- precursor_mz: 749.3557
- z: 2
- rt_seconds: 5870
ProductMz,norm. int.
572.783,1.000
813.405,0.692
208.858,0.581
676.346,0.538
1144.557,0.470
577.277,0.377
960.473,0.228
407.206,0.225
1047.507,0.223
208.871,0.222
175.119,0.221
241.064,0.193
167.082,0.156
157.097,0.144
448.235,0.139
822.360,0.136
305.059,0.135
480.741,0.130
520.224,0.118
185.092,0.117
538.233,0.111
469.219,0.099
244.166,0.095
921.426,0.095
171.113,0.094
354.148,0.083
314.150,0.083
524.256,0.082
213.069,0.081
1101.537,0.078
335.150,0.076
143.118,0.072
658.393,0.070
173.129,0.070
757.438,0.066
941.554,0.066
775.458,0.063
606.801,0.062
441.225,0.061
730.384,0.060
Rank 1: C[Pyro-carbamidomethyl]PIPSFHVELC[Carbamidomethyl]R
Confidence: likely
Peak identities:
572.783,y9²⁺
813.405,y6
676.346,y5
1144.557,y9
577.277,y4
960.473,y7
407.206,y6²⁺
1047.507,y8
175.119,y1
241.064,b2
167.082,int(PS-H2O)
157.097,int(PS-CO)
448.235,y3
822.360,b7
480.741,y7²⁺
520.224,b5-H2O
185.092,int(PS)
538.233,b5
469.219,int(PSFH)
921.426,b8
354.148,b3
524.256,y8²⁺
213.069,a2
335.150,y2

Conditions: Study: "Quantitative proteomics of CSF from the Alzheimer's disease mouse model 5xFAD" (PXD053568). Source organism: Mus musculus. Sample conditions: material: cerebrospinal fluid. Proteolysis was carried out with trypsin. Spectra were recorded on Q Exactive HF using HCD fragmentation.